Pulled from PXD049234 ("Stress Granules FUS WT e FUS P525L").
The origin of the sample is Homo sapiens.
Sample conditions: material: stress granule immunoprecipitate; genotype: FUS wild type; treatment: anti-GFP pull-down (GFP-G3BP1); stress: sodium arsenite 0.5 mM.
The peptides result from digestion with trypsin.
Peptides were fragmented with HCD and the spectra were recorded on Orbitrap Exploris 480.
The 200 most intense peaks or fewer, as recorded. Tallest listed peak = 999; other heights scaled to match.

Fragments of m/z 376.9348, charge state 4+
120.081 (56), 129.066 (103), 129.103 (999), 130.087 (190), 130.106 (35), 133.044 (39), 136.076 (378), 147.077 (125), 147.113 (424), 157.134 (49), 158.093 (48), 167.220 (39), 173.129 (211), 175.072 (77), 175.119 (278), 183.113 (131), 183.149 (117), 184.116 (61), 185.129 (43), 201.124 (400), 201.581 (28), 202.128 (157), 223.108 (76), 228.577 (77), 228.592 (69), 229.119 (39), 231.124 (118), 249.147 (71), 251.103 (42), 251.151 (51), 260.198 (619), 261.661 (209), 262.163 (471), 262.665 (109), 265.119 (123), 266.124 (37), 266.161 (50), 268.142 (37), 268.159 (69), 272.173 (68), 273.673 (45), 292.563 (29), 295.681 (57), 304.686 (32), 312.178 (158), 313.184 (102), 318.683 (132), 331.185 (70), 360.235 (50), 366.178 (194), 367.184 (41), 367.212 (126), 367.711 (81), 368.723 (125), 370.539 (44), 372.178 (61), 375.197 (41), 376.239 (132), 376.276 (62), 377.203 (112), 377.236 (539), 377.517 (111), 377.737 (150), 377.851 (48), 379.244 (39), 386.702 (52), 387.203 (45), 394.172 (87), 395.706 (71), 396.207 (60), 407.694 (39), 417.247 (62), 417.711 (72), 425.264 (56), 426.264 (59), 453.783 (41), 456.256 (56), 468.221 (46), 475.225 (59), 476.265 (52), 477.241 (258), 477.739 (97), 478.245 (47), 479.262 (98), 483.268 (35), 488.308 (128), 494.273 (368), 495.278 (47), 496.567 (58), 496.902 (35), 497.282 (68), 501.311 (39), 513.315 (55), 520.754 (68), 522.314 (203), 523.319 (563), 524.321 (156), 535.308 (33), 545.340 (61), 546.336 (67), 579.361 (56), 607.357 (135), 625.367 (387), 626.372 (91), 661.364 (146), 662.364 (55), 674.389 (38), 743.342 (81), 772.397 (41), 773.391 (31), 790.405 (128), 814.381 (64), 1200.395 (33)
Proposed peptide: QRAEADC(cam)EKLER, 90%
Formula: C59H101N21O23S; Intensity explained: 5%; Bonds covered: 6 of 11; Species: Homo sapiens; Stretches of unproven order: Q1-A5, L10-E11
Annotated peaks:
175.119 → y1
417.247 → y3
545.340 → y4
674.389 → y5
417.711 → y6++
475.225 → y7++
158.093 → y1-NH3
268.142 → b2-NH3
468.221 → b4-NH3
133.044 → Imm-C(cam)